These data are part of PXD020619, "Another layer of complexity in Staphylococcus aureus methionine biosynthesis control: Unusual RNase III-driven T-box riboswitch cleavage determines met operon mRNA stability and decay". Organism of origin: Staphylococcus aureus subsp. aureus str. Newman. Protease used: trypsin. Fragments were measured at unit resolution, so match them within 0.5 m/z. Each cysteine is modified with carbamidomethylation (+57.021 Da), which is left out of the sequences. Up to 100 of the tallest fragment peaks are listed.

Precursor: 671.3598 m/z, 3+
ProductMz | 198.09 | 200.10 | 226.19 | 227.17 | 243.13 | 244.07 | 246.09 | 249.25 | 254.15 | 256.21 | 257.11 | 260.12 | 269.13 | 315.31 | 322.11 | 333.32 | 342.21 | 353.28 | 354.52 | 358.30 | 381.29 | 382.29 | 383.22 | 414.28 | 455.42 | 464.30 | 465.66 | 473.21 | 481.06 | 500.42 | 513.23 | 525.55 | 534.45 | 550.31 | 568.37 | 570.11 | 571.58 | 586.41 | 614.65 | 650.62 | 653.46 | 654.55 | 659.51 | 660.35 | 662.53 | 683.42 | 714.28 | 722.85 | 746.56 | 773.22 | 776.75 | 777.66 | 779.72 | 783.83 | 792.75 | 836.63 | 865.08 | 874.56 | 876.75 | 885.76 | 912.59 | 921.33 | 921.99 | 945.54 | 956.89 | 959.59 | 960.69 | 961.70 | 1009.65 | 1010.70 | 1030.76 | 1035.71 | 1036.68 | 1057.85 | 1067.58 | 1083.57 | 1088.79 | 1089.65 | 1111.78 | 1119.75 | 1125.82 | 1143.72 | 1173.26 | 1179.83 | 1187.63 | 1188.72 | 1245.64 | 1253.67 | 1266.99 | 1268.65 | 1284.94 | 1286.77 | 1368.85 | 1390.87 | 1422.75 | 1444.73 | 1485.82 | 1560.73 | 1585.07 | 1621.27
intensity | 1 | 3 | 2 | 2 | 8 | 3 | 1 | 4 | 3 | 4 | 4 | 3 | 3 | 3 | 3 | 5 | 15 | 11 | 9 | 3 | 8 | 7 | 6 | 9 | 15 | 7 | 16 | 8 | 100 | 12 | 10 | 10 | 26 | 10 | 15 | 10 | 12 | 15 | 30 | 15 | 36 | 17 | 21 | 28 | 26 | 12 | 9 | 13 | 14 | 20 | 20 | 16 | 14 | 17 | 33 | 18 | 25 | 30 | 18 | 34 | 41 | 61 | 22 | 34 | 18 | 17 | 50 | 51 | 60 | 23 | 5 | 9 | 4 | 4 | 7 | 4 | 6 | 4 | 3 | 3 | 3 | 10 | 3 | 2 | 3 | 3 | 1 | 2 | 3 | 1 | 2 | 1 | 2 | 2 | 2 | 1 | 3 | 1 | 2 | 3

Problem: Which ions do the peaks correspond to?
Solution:
- b2, 243.13
- y2, 256.21
- b3, 342.21
- b4, 455.42
- y9-H2O 2+, 464.30
- y9 2+, 473.21
- b10-H2O 2+, 525.55
- b10 2+, 534.45
- b5-H2O, 550.31
- b5, 568.37
- b11 2+, 570.11
- b13-H2O 2+, 653.46
- b13 2+, 662.53
- y14 2+, 722.85
- y7, 746.56
- y15 2+, 779.72
- y8, 874.56
- y17 2+, 885.76
- y9, 945.54
- b10, 1067.58
- y12, 1286.77
- y14, 1444.73

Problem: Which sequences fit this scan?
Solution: NQVILTGNNIAQGTFNATK(+8.01) - almost certain